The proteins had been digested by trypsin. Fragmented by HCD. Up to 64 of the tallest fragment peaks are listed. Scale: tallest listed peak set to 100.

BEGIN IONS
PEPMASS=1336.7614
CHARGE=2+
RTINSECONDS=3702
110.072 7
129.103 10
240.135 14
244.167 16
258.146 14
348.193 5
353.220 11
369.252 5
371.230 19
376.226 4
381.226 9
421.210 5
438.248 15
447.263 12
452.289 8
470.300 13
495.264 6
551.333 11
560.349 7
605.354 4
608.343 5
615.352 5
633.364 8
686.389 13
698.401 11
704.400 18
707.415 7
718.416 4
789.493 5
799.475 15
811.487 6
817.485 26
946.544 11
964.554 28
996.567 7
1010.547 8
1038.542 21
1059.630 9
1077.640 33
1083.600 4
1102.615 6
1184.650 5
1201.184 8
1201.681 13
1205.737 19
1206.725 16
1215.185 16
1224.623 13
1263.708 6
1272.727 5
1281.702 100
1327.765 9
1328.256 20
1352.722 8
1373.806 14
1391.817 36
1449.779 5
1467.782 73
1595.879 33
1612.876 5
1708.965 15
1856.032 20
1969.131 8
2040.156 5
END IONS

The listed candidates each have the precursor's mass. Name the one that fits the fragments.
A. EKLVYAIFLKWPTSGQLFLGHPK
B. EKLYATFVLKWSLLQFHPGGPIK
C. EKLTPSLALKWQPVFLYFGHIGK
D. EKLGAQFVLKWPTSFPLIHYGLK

A, which is EKLVYAIFLKWPTSGQLFLGHPK.

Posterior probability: 0.99
Matched peaks: 244.167 is y2, 381.226 is y3, 438.248 is y4, 551.333 is y5, 698.401 is y6, 811.487 is y7, 996.567 is y9, 1083.600 is y10, 1184.650 is y11, 1281.702 is y12, 1467.782 is y13, 1595.879 is y14, 1708.965 is y15, 1856.032 is y16, 1969.131 is y17, 2040.156 is y18, 258.146 is b2, 371.230 is b3, 470.300 is b4, 633.364 is b5, 704.400 is b6, 817.485 is b7, 964.554 is b8, 1077.640 is b9, 1205.737 is b10, 1391.817 is b11, 1215.185 is b21²⁺, 1263.708 is b22²⁺, 129.103 is y1-H2O, 1449.779 is y13-H2O, 240.135 is b2-H2O, 353.220 is b3-H2O, 452.289 is b4-H2O, 615.352 is b5-H2O, 686.389 is b6-H2O, 799.475 is b7-H2O, 946.544 is b8-H2O, 1059.630 is b9-H2O, 1373.806 is b11-H2O, 789.493 is a7, 1327.765 is parent-H2O²⁺, 1328.256 is parent-NH3²⁺, 348.193 is int(YAI), 376.226 is int(LVY), 447.263 is int(LVYA), 495.264 is int(YAIF), 110.072 is immonium H